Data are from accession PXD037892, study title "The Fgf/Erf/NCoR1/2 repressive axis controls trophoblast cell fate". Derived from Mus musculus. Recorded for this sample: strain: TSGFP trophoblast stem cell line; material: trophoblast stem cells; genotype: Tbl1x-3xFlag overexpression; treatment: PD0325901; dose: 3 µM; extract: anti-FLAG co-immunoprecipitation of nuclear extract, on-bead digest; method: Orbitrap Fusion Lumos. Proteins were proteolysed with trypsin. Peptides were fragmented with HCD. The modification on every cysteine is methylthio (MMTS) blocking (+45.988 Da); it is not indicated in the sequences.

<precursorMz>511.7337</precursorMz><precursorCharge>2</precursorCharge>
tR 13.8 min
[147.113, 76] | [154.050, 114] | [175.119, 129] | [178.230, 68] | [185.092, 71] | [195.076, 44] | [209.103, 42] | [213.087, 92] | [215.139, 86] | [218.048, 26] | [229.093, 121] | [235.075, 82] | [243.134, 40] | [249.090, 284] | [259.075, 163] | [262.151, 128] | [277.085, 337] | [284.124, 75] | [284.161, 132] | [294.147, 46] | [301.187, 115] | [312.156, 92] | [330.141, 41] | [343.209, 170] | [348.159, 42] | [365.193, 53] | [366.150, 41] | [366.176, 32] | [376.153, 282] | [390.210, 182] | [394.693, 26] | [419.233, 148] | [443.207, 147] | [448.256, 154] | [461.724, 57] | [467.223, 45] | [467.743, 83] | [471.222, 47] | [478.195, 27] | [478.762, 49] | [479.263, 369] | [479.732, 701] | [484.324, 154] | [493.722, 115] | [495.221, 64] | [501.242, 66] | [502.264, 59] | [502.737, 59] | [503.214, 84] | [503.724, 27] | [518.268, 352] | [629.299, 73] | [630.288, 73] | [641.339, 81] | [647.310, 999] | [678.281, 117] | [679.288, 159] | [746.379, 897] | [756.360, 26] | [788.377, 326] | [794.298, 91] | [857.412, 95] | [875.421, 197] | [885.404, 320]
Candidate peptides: {"M[+15.9949]EVEQQSR": "very high, 99%"}
Modified residues: oxidation on M1 | Formula: C39H67N13O17S | Calculated monoisotopic mass: 1021.4499 Da | Precursor mass error: +2.9 ppm | Matched intensity: 55% | Bond coverage: 7 of 7 | Protein: Unconventional myosin-XVIIIa (Myo18a, Q9JMH9) | Species: Mus musculus | Residues the ladder does not order: none
Assigned peaks: 175.12 y1, 262.15 y2, 390.21 y3, 518.27 y4, 647.31 y5, 746.38 y6, 875.42 y7, 277.09 b2, 376.15 b3, 501.24 y4-NH3, 629.30 y5-H2O, 630.29 y5-NH3, 857.41 y7-H2O, 213.09 b2-CH4SO, 259.08 b2-H2O, 312.16 b3-CH4SO, 249.09 a2, 348.16 a3, 479.73 parent-CH4SO 2+, 503.21 parent-NH3 2+